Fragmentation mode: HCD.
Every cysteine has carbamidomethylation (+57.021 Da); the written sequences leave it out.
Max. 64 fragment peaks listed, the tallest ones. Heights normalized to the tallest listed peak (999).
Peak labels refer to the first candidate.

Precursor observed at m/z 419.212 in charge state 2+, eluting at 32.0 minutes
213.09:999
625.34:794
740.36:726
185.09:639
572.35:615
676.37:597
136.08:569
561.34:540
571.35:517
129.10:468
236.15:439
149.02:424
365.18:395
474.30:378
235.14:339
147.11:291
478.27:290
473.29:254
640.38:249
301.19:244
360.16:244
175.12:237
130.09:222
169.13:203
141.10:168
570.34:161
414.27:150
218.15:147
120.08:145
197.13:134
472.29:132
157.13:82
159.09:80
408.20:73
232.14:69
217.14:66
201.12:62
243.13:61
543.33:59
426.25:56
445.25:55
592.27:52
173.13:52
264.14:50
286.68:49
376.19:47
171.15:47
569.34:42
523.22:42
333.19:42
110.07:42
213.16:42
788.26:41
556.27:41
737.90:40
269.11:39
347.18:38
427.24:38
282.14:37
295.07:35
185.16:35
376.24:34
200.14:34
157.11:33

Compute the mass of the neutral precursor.
The value is 836.409 Da, the product of (m/z − 1.00728) and 2.

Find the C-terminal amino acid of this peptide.
Lysine, written K.

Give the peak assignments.
y1 +K at 147.11; y2 +A at 218.15; y3 +M(+15.99) at 365.18; y4 +I at 478.27; y5 +F at 625.34; y6 +D at 740.36; b2 +PD at 213.09; b3 +F at 360.16; y1-H2O at 129.10; y1-NH3 at 130.09; y2-H2O at 200.14; y2-NH3 at 201.12; y3-CH4SO at 301.19; y3-H2O at 347.18; y4-CH4SO at 414.27; y5-CH4SO at 561.34; y6-CH4SO at 676.37; b5-CH4SO at 556.27; a2 at 185.09; int FIM(+15.99) at 408.20; int DFIM(+15.99) at 523.22; Imm-F at 120.08

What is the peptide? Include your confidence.
PDFIM(+15.99)AK
Confidence: confident
Alternative assignments: none

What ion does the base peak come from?
At m/z 213.09 the ion is b2, which denotes the first 2 residues (PD), charge 1+.

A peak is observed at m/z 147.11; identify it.
Identity of m/z 147.11: y1 - the last residue (K), charge 1+.